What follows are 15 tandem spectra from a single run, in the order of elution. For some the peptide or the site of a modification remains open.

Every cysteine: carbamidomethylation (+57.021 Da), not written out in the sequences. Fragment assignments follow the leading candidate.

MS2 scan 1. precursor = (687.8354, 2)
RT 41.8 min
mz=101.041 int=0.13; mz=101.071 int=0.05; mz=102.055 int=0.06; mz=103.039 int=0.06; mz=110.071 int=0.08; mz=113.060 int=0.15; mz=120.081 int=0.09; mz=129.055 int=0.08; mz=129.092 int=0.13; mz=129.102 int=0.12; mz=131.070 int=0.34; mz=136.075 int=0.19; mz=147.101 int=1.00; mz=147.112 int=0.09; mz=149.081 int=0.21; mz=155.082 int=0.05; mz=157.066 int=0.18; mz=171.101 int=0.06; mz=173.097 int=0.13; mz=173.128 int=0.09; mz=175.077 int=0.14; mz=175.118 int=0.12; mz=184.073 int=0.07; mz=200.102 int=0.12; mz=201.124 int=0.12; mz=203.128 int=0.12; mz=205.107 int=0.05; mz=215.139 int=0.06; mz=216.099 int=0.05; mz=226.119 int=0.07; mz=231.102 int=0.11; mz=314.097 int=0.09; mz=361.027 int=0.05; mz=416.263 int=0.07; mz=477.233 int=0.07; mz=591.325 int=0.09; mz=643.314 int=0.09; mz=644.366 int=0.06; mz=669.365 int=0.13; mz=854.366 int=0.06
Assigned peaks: none
ID: unidentified
Precursor neutral mass: 1373.656 Da

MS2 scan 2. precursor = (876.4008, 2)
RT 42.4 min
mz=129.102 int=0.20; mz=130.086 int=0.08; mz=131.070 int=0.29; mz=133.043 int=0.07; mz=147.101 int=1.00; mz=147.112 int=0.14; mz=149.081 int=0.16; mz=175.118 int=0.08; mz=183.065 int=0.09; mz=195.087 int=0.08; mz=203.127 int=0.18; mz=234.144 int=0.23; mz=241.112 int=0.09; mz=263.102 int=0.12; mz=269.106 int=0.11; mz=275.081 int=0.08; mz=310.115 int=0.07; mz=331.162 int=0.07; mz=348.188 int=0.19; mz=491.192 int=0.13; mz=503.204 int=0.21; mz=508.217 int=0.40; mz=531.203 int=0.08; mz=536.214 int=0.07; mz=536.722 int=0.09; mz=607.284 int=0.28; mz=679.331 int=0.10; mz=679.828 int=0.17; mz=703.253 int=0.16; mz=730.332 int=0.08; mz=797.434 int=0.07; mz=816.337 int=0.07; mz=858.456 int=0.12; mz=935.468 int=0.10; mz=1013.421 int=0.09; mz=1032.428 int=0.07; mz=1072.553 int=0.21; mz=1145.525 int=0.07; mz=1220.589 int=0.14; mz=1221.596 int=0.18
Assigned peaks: 147.112 [y1+]; 234.144 [y2+]; 348.188 [y3+]; 508.217 [y4+]; 607.284 [y5+]; 935.468 [y8+]; 1220.589 [y11+]; 679.331 [y12++]; 263.102 [b2+]; 531.203 [b4+]; 703.253 [b6+]; 816.337 [b7+]; 129.102 [y1-H2O+]; 130.086 [y1-NH3+]; 331.162 [y3-NH3+]; 491.192 [y4-NH3+]; 1013.421 [b9-H2O+]; 503.204 [a4+]; 310.115 [internal HGD]; 133.043 [imm C(cam)]; 679.828 [y12++ M+1]; 1221.596 [y11+ M+1]
ID: FDMHGDINTIVCNSK selected as M+1 (confidence 99%)
Formula: C73H115N21O25S2; Precursor neutral mass: 1750.787 Da (M+1 peak)

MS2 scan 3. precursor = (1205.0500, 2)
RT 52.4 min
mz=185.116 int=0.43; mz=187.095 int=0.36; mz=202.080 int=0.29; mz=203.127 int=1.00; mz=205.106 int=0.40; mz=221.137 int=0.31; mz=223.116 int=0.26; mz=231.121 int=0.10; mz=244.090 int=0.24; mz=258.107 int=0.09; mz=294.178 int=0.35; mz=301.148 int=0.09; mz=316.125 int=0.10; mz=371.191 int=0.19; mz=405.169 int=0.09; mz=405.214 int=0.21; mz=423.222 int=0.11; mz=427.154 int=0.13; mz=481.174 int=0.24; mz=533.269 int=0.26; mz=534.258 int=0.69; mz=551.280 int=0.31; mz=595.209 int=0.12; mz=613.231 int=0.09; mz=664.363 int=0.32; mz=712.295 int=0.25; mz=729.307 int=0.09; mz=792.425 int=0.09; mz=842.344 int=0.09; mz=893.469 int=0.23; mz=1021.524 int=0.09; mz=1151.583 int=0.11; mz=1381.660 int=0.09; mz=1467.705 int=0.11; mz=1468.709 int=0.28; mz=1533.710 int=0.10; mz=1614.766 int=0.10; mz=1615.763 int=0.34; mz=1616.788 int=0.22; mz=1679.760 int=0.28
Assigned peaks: 294.178 [y2+]; 423.222 [y3+]; 551.280 [y4+]; 664.363 [y5+]; 792.425 [y6+]; 893.469 [y7+]; 1021.524 [y8+]; 244.090 [b3+]; 729.307 [b8+]; 405.214 [y3-H2O+]; 533.269 [y4-H2O+]; 534.258 [y4-NH3+]; 1467.705 [y12-CH4SO+]; 1614.766 [y13-CH4SO+]; 301.148 [internal SNV]; 316.125 [internal NSN]; 371.191 [internal IQE]; 1468.709 [y12-CH4SO+ M+1]; 1615.763 [y13-CH4SO+ M+1]
ID: ADGANSNVFSM[Oxidation]FEQTQIQEFK selected as M+2 (confidence 90%)
Formula: C104H155N27O37S; Precursor neutral mass: 2408.085 Da (M+2 peak)

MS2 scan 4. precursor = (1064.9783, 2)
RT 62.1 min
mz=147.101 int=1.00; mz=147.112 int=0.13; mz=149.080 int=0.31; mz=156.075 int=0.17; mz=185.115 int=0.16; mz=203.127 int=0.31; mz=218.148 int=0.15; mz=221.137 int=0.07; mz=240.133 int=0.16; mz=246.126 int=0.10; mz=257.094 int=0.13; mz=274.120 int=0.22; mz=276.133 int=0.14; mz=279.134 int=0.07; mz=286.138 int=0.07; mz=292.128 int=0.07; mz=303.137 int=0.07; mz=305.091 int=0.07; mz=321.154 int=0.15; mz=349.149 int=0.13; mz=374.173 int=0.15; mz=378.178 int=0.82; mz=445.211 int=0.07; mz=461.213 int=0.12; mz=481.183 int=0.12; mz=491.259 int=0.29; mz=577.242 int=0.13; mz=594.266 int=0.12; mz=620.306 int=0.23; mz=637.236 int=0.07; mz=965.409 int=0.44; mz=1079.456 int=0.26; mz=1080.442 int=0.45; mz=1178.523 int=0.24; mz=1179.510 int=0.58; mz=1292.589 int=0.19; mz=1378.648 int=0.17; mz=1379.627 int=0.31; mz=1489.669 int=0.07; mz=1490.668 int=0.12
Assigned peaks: 147.112 [y1+]; 218.148 [y2+]; 378.178 [y3+]; 491.259 [y4+]; 620.306 [y5+]; 965.409 [y8+]; 1080.442 [y9+]; 1179.510 [y10+]; 1292.589 [y11+]; 1379.627 [y12+]; 274.120 [b2+]; 1489.669 [y13-H2O+]; 1490.668 [y13-NH3+]; 246.126 [a2+]; 276.133 [internal FQ]; 292.128 [internal SGF]; 305.091 [internal CGS]; 349.149 [internal GSGF]
ID: LCGSGFQSIVN[Deamidated]GCQEICAK (confidence 98%)
Formula: C87H141N25O31S3; Precursor neutral mass: 2127.942 Da

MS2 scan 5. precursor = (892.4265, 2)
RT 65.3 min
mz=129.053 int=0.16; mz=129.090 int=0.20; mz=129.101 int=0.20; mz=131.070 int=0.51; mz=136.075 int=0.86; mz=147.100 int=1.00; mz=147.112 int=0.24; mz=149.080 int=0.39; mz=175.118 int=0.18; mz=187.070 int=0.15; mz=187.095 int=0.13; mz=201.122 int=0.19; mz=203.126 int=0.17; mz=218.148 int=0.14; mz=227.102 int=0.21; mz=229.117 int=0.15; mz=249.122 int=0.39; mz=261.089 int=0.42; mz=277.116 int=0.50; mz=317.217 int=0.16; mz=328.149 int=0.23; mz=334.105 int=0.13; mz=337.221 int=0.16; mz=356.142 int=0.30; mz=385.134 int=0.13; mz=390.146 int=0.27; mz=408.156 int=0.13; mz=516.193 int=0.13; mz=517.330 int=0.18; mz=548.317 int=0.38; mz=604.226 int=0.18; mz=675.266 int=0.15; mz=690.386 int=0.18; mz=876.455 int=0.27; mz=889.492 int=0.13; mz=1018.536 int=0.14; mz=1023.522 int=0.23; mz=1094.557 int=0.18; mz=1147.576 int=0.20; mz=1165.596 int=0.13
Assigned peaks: 147.112 [y1+]; 218.148 [y2+]; 317.217 [y3+]; 517.330 [y5+]; 889.492 [y9+]; 1018.536 [y10+]; 1147.576 [y11+]; 277.116 [b2+]; 408.156 [b3+]; 129.101 [y1-H2O+]; 201.122 [y2-NH3+]; 390.146 [b3-H2O+]; 249.122 [a2+]
ID: EFMEVEEGTDVSIVAK selected as M+1 (confidence 99%)
Formula: C77H123N17O29S; Precursor neutral mass: 1782.838 Da (M+1 peak)

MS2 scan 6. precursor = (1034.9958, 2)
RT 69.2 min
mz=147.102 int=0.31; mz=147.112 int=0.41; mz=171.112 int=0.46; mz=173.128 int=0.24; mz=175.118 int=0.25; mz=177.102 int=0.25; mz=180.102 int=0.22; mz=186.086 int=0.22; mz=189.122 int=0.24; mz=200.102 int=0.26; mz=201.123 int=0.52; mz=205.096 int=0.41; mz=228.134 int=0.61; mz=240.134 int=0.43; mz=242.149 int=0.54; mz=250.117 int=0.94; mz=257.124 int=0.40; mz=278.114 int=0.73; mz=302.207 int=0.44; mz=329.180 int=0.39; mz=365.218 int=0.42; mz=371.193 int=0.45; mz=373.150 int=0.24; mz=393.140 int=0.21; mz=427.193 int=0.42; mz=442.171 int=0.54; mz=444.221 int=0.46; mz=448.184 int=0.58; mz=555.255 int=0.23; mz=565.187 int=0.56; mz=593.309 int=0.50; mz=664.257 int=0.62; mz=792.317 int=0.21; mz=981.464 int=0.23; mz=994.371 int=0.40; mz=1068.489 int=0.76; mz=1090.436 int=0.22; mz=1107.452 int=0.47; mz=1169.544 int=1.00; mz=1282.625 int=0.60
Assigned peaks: 189.122 [y2+]; 302.207 [y3+]; 278.114 [b2+]; 393.140 [b3+]; 565.187 [b5+]; 664.257 [b6+]; 792.317 [b7+]; 994.371 [b9+]; 1107.452 [b10+]; 171.112 [y2-H2O+]; 1090.436 [b10-NH3+]; 250.117 [a2+]; 257.124 [internal AQG]
ID: NYDGDVQSDILAQGFGSLGL (confidence 90%)
Formula: C90H137N23O33; Precursor neutral mass: 2067.977 Da

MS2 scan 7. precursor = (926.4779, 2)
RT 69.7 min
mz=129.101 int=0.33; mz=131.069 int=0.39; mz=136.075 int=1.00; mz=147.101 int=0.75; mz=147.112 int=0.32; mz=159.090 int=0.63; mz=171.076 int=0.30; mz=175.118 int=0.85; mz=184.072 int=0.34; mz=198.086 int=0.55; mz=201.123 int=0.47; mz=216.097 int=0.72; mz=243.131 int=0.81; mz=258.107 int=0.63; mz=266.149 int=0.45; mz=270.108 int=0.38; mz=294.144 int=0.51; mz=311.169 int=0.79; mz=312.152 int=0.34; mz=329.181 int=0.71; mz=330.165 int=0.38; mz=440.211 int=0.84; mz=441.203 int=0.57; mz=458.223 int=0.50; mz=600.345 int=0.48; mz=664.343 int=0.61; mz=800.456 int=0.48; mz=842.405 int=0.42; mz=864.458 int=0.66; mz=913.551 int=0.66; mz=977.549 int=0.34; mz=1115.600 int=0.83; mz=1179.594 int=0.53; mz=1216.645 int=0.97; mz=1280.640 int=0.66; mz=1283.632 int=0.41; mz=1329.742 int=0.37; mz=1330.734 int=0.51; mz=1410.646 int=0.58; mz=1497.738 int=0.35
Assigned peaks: 175.118 [y1+]; 664.343 [y5+]; 864.458 [y7+]; 977.549 [y8+]; 1179.594 [y10+]; 1280.640 [y11+]; 216.097 [b2+]; 329.181 [b3+]; 458.223 [b4+]; 600.345 [y5-CH4SO+]; 800.456 [y7-CH4SO+]; 1115.600 [y10-CH4SO+]; 1216.645 [y11-CH4SO+]; 1329.742 [y12-CH4SO+]; 198.086 [b2-H2O+]; 311.169 [b3-H2O+]; 312.152 [b3-NH3+]; 440.211 [b4-H2O+]; 330.165 [internal SLE]; 1330.734 [y12-CH4SO+ M+1]
ID: QSLELTSDLSILQM[Oxidation]TR selected as M+1 (confidence 99%)
Formula: C77H135N21O29S; Precursor neutral mass: 1850.941 Da (M+1 peak)

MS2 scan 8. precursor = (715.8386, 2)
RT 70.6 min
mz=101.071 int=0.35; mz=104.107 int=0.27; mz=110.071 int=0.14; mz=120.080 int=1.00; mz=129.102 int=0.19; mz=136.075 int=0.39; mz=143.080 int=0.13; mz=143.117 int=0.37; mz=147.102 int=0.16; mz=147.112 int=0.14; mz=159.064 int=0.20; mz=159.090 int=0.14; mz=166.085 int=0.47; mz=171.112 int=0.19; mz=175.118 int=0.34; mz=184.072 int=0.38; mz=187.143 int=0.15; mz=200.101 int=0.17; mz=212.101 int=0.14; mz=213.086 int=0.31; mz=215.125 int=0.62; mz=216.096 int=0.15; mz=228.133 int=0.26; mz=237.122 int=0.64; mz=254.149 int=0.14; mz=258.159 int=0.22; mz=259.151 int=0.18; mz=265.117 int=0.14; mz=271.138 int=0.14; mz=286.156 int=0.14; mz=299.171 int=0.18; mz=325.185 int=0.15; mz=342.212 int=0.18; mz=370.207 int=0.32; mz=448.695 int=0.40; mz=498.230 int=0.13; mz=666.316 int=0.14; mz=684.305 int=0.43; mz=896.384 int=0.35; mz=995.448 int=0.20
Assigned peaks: 166.085 [y1+]; 237.122 [y2+]; 171.112 [b2+]; 684.305 [b6+]; 896.384 [b8+]; 448.695 [b8++]; 995.448 [b9+]; 498.230 [b9++]; 143.117 [a2+]; 143.080 [internal AA]; 200.101 [internal QA]; 212.101 [internal NP]; 213.086 [internal PD]; 228.133 [internal VQ]; 271.138 [internal QAA]; 299.171 [internal VQA]; 370.207 [internal VQAA]; 101.071 [imm Q]; 110.071 [imm H]; 120.080 [imm F]
ID: LGHDFNPDVQAAF (confidence 99%)
Formula: C65H91N17O20; Precursor neutral mass: 1429.663 Da

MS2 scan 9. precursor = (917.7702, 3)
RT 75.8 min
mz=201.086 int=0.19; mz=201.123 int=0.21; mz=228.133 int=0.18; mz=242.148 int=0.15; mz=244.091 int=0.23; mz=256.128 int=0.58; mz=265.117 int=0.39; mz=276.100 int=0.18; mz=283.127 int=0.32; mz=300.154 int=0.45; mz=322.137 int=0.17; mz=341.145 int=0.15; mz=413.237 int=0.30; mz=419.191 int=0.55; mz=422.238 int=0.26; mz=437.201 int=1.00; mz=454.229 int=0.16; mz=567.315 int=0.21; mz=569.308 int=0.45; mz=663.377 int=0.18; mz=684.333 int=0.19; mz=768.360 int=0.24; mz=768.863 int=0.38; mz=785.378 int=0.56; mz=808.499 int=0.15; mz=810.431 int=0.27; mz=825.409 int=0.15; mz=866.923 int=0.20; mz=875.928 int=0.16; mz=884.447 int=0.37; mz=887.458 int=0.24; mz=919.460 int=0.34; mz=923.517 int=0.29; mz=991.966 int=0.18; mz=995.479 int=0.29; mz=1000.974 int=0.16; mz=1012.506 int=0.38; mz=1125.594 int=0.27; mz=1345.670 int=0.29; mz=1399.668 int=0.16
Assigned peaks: 283.127 [y2+]; 437.201 [y4+]; 201.086 [b2+]; 300.154 [b3+]; 413.237 [b4+]; 663.377 [b6+]; 768.360 [b14++]; 265.117 [y2-H2O+]; 322.137 [y3-H2O+]; 419.191 [y4-H2O+]; 991.966 [b18-NH3++]; 244.091 [internal ADG]; 256.128 [internal SPA]; 768.863 [b14++ M+1]
ID: AEVLIHNNADGTYHITYSPAFPGTY (confidence 90%)
Formula: C126H179N31O39; Precursor neutral mass: 2750.289 Da

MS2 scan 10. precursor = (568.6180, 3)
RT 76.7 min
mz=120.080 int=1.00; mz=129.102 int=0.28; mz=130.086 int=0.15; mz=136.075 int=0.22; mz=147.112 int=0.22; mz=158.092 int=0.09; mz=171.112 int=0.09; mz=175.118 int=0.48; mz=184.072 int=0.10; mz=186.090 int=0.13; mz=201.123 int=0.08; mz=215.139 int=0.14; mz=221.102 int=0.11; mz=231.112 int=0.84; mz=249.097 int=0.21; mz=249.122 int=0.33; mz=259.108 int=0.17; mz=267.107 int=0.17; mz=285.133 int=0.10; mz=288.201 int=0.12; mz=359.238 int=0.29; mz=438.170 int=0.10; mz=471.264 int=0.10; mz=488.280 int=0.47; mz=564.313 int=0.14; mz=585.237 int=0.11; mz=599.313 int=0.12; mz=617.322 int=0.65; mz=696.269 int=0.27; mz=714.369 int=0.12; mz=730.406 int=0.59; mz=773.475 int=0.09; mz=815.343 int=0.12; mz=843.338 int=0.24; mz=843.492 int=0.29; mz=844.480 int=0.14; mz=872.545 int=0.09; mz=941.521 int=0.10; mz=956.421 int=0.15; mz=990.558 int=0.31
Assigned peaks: 175.118 [y1+]; 288.201 [y2+]; 359.238 [y3+]; 488.280 [y4+]; 617.322 [y5+]; 730.406 [y6+]; 843.492 [y7+]; 990.558 [y8+]; 564.313 [y9++]; 714.369 [y12++]; 158.092 [y1-NH3+]; 599.313 [y5-H2O+]; 259.108 [b2-H2O+]; 696.269 [b6-H2O+]; 843.338 [b7-H2O+]; 956.421 [b8-H2O+]; 249.122 [a2+]; 285.133 [internal HF]; 438.170 [internal N[Deamidated]GQH]; 120.080 [imm F]
ID: EFN[Deamidated]GQHFILEEAIR (confidence 85%); else EFNGQ[Deamidated]HFILEEAIR (confidence 5%)
Formula: C77H114N20O24; Precursor neutral mass: 1702.832 Da

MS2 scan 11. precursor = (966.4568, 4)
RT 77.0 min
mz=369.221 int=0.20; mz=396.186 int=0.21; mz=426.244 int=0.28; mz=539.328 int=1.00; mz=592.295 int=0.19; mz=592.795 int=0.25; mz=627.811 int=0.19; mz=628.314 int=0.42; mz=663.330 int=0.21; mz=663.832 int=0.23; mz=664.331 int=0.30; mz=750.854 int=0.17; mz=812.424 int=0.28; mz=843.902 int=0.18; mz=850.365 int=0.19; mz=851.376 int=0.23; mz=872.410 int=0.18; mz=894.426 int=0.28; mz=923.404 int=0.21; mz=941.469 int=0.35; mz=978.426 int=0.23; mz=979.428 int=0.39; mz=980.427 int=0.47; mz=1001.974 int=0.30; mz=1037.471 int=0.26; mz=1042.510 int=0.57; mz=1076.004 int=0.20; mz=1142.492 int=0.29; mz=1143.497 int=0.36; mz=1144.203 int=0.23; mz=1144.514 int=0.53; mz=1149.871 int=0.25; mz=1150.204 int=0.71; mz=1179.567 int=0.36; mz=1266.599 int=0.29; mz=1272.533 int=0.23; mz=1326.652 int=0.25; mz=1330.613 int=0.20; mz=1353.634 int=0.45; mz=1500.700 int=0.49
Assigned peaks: 369.221 [y3+]; 426.244 [y4+]; 539.328 [y5+]; 812.424 [y8+]; 941.469 [y9+]; 1042.510 [y10+]; 1179.567 [y11+]; 1266.599 [y12+]; 1353.634 [y13+]; 1500.700 [y14+]; 750.854 [y14++]; 843.902 [y16++]; 894.426 [y17++]; 1001.974 [y19++]; 1149.871 [y33+++]; 1037.471 [b21++]; 396.186 [b5-H2O+]; 1150.204 [y33+++ M+1]
ID: ASPGTPGTPEHGLTFSSSFSQTSVFSSHTEASDLGPPR selected as M+2 (confidence 90%)
Formula: C167H250N46O60; Precursor neutral mass: 3861.798 Da (M+2 peak)

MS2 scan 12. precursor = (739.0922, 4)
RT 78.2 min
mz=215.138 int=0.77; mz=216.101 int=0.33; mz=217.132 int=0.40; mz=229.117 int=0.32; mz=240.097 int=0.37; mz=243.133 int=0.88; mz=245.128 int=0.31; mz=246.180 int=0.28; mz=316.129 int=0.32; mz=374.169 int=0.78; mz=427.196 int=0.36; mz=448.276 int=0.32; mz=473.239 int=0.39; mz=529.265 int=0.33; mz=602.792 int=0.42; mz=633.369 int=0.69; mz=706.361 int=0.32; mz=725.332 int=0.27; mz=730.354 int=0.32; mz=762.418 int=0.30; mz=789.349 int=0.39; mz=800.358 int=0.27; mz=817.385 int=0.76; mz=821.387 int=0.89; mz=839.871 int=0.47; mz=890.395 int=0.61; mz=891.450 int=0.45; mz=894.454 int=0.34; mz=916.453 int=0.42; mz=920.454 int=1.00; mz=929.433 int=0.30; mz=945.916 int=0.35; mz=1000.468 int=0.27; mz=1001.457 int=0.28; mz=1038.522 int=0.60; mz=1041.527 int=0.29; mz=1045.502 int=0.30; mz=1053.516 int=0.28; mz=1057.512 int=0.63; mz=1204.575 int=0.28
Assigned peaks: 246.180 [y2+]; 448.276 [y4+]; 706.361 [y6+]; 821.387 [y7+]; 920.454 [y8+]; 1057.512 [y9+]; 529.265 [y9++]; 1204.575 [y10+]; 602.792 [y10++]; 789.349 [y13++]; 839.871 [y14++]; 890.395 [y15++]; 316.129 [b2+]; 817.385 [b6+]; 916.453 [b7+]; 1045.502 [b8+]; 945.916 [y16-NH3++]; 427.196 [b3-NH3+]; 800.358 [b6-NH3+]; 217.132 [internal PF-CO]; 229.117 [internal EV]; 245.128 [internal PF]; 374.169 [internal PFE]; 473.239 [internal PFEV]
ID: WEKPFEVEQTTEEDFHVDEETTVK selected as M+1 (confidence 99%)
Formula: C131H190N30O48; Precursor neutral mass: 2952.340 Da (M+1 peak)

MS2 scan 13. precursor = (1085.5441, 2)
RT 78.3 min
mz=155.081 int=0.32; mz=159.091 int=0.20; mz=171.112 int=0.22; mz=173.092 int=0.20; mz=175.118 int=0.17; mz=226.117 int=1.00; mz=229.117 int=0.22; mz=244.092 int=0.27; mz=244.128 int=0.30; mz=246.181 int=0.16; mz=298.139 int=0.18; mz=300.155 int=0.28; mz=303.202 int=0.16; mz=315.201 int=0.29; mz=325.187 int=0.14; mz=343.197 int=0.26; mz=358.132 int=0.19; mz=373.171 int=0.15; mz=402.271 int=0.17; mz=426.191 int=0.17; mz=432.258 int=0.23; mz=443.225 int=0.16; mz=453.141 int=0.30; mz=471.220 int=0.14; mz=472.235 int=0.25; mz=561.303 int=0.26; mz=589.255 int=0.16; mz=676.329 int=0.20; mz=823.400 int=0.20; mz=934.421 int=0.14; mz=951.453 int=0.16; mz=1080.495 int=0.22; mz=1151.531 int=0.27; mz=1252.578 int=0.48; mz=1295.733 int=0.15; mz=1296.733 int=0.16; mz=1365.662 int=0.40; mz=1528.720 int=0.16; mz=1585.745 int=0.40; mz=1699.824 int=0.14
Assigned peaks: 246.181 [y2+]; 432.258 [y3+]; 561.303 [y4+]; 676.329 [y5+]; 823.400 [y6+]; 951.453 [y7+]; 1080.495 [y8+]; 1151.531 [y9+]; 1252.578 [y10+]; 1365.662 [y11+]; 1528.720 [y12+]; 1585.745 [y13+]; 173.092 [b2+]; 244.128 [b3+]; 343.197 [b4+]; 472.235 [b5+]; 934.421 [y7-NH3+]; 155.081 [b2-H2O+]; 226.117 [b3-H2O+]; 325.187 [b4-H2O+]; 315.201 [a4+]; 171.112 [internal AV]; 229.117 [internal VE]; 300.155 [internal AVE]; 159.091 [imm W]
ID: ATAVELGYLTAEQFDEWVK (confidence 99%)
Formula: C100H148N22O32; Precursor neutral mass: 2169.074 Da

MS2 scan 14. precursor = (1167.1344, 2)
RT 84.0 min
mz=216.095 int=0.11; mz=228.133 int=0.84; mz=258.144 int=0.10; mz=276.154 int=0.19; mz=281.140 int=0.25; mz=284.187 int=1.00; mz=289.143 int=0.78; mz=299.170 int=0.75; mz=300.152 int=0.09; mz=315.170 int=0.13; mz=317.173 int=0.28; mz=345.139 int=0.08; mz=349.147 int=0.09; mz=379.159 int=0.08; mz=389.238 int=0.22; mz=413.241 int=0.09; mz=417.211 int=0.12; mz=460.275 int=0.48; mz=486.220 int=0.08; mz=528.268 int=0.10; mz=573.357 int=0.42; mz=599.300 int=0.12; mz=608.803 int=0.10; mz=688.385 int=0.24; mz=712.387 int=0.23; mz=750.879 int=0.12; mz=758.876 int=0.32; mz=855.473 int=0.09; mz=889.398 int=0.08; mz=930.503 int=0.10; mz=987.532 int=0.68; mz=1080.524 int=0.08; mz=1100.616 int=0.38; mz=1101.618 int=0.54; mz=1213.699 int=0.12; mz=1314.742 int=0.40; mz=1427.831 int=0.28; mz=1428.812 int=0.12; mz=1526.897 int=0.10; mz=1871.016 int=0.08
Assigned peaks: 276.154 [y2+]; 389.238 [y3+]; 460.275 [y4+]; 573.357 [y5+]; 688.385 [y6+]; 930.503 [y8+]; 987.532 [y9+]; 1100.616 [y10+]; 1213.699 [y11+]; 1314.742 [y12+]; 1427.831 [y13+]; 1526.897 [y14+]; 1871.016 [y17+]; 228.133 [b2+]; 299.170 [b3+]; 258.144 [y2-H2O+]; 216.095 [internal SQ]; 300.152 [internal LGE]; 345.139 [internal SQE]; 349.147 [internal NAY]; 379.159 [internal YSQ]; 413.241 [internal ILGE]; 1101.618 [y10+ M+1]
ID: LNAYSQEVLTILGEIDLALEK selected as M+1 (confidence 95%)
Formula: C105H174N24O35; Precursor neutral mass: 2332.254 Da (M+1 peak)

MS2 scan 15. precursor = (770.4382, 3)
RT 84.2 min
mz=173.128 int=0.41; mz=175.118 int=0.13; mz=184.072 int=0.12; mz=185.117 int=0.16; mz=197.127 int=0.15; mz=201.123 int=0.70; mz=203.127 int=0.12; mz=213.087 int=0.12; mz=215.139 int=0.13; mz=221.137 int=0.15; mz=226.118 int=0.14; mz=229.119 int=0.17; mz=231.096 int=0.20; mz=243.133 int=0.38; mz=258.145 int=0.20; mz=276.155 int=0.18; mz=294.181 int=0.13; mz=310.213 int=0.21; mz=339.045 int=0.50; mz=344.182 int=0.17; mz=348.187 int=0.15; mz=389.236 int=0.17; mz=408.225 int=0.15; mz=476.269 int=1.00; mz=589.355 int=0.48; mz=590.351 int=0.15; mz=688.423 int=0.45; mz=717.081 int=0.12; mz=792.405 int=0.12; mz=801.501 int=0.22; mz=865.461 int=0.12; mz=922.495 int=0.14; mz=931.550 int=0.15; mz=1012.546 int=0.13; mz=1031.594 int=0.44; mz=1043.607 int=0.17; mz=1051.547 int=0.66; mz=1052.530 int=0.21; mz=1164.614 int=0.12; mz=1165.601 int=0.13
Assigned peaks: 276.155 [y2+]; 389.236 [y3+]; 476.269 [y4+]; 589.355 [y5+]; 688.423 [y6+]; 801.501 [y7+]; 1031.594 [y9+]; 408.225 [b4+]; 922.495 [b9+]; 1051.547 [b10+]; 1164.614 [b11+]; 258.145 [y2-H2O+]; 173.128 [internal SL-CO]; 197.127 [internal PV]; 201.123 [internal SL]; 213.087 [internal TE-H2O]; 215.139 [internal LT]; 231.096 [internal TE]; 243.133 [internal LE]; 294.181 [internal PPV]; 344.182 [internal LTE]
ID: NPPVNSLSLELLTELVISLEK selected as M+1 (confidence 95%)
Formula: C104H178N24O34; Precursor neutral mass: 2308.293 Da (M+1 peak)

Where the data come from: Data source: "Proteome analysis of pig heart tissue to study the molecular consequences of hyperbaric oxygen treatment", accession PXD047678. The biological material was derived from Sus scrofa domesticus. Experimental condition: material: heart tissue (left ventricle); treatment: control (normobaric ventilation); extract: Triton X-100 insoluble pellet (myofilaments). Protein cleavage by trypsin. Mass spectrometer: Q Exactive. Fragmentation method: HCD.